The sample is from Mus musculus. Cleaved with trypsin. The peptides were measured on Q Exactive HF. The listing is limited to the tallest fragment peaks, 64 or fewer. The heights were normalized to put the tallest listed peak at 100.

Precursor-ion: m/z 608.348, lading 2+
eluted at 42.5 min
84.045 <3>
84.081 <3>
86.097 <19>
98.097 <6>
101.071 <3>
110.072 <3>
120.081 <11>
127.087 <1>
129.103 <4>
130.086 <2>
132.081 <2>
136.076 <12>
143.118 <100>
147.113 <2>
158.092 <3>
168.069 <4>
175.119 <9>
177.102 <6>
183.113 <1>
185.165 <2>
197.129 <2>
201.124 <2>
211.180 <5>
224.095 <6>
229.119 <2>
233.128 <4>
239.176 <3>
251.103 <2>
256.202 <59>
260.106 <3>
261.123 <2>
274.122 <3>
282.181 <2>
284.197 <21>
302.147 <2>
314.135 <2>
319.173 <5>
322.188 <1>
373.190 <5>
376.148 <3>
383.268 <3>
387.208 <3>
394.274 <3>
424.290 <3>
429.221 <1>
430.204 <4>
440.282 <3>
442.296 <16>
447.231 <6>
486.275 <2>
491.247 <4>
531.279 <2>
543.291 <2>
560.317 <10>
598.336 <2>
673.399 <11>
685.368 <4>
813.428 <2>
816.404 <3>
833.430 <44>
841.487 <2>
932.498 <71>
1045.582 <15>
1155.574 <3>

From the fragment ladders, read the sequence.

The precursor's neutral mass is 1214.681 Da, given m/z 608.348 and charge 2+.

y series | from C-terminus | start H2O + H+ (19.018):
y1 175.119: +156.101 = R
y3 319.173: +144.054 = a gap consistent with G + S
y4 447.231: +128.058 = Q
y5 560.317: +113.086 = L/I
y6 673.399: +113.082 = L/I
y7 833.430: +160.031 = C(+57.02)
y8 932.498: +99.068 = V
y9 1045.582: +113.084 = L/I
From the final y ion to the whole peptide (MH+): 170.11 = L/I with the terminal +57.02

b ions read from the N-terminal end; the starting point is a proton (1.007):
b 284.197: +283.190 = residues left unassigned
b 383.268: +99.071 = V
b 543.291: +160.023 = C(+57.02)

Sequence with mass gaps: [Carbamidomethyl]-LLVC[Carbamidomethyl]LLQ<144.054>R. Each L may be isoleucine.

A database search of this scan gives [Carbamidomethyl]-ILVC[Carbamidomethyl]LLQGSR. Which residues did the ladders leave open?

- GS: calculated 144.053, observed 144.054
The whole peptide comes to 1214.681 Da, against 1214.681 measured.

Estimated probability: 90%
Fragment annotation: a1 = 143.118; y8 = 932.498; a2 = 256.202; y7 = 833.430; b2 = 284.197; imm(L/I) = 86.097; y9 = 1045.582; y6 = 673.399; y5 = 560.317; y1 = 175.119; y4 = 447.231; y3 = 319.173; internal-LVC[Carbamidomethyl] = 373.190; y4-NH3 = 430.204; internal-C[Carbamidomethyl]L = 274.122; b3 = 383.268; internal-VC[Carbamidomethyl] = 260.106; internal-C[Carbamidomethyl]LL = 387.208; imm(Q-NH3) = 84.045; y1-NH3 = 158.092; imm(Q) = 101.071; y7-NH3 = 816.404; b4 = 543.291; internal-LVC[Carbamidomethyl]L = 486.275; y3-NH3 = 302.147; y4-H2O = 429.221